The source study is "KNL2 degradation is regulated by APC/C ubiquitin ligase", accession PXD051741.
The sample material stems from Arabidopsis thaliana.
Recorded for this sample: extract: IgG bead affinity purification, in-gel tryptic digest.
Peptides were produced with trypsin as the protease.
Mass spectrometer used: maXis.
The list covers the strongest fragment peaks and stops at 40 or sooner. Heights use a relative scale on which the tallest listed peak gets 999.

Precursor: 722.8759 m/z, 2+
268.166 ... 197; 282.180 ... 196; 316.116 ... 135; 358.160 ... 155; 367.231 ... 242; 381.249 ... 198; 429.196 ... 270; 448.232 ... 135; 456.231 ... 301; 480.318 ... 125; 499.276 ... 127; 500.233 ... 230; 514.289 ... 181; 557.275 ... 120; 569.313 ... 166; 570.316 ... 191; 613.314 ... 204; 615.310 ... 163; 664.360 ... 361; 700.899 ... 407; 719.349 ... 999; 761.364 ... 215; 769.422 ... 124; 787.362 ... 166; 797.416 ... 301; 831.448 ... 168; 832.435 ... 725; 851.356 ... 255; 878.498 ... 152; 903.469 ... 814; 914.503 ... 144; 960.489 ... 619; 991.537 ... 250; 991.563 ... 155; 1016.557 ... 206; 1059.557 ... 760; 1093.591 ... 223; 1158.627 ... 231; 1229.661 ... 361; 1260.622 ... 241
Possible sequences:
  IADELAIGC(cam)IVDR: 90%
Molecular formula: C61H105N17O21S | Calculated monoisotopic mass: 1443.7392 Da | Matched intensity: 32% | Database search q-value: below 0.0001 | Residues the ladder does not order: I1-A2, D3-E4, G8-R13
Annotated peaks:
358.160	int DEL
429.196	b4
613.314	b6
719.349	y6
832.435	y7
903.469	y8
1016.557	y9
1260.622	y11